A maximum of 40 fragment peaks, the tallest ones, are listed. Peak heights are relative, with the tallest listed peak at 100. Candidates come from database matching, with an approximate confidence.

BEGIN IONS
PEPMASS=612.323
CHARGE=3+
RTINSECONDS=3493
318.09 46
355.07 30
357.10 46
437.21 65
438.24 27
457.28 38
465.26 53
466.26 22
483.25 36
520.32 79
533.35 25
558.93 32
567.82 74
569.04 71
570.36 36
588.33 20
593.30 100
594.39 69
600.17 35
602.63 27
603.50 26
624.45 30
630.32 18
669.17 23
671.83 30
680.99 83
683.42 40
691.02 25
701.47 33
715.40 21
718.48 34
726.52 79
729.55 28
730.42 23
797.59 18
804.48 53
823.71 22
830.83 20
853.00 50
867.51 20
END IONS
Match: EFVVILGETEGQSSAIR, probable
Chemical formula: C80H131N21O28
Matched intensity: 22%
Bonds covered: 6 of 16
Residues the ladder does not order: E1-V4, G7-E10, G11-Q12, S13-I16
Identified fragments:
y5 533.35
y7 718.48
y11++ 567.82
y12++ 624.45
y13++ 680.99
b5 588.33
b6 701.47
b16++ 830.83
y13-H2O++ 671.83

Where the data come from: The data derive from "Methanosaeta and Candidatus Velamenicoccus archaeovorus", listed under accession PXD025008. Sample conditions: run type: fraction series; organism: Methanosaeta and Candidatus Velamenicoccus archaeovorus (enrichment culture); material: cells; medium: methanogenic medium with limonene as carbon source; extract: 10 000 S pellet (10kS cells); fraction: gel slice 04. The proteins were cleaved with trypsin. Note that the data were acquired on LTQ Orbitrap Velos with CID fragmentation. Fragment masses are of low resolution, good to about 0.5 m/z.